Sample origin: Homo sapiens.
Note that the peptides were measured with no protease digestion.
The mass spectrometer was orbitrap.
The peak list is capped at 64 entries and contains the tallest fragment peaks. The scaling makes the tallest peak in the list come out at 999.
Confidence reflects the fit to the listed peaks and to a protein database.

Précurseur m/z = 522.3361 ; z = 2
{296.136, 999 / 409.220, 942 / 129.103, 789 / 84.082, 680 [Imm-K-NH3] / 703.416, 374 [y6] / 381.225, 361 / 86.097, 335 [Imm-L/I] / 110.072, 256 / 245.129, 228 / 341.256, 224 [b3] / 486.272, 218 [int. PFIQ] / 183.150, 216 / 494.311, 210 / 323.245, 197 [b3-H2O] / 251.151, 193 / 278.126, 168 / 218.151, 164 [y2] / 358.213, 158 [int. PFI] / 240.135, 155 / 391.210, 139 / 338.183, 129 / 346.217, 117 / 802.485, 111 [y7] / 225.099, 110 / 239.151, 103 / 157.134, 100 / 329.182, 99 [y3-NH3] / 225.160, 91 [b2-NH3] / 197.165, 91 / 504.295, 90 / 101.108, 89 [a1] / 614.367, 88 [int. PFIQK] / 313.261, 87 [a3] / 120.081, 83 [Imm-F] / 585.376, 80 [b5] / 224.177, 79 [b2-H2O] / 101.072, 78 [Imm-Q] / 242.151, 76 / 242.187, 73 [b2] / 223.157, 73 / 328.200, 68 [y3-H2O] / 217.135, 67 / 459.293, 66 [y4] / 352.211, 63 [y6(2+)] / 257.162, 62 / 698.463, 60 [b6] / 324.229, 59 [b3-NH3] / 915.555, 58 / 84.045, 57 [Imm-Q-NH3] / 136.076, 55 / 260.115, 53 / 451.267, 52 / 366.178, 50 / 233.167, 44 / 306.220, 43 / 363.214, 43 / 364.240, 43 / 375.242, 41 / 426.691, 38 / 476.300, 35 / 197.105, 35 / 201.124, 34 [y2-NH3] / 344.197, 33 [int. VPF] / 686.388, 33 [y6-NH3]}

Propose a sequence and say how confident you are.
KLVPFIQKA
Reliability: 99%

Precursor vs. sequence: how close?
Computed m/z 522.3342, giving +3.6 ppm error.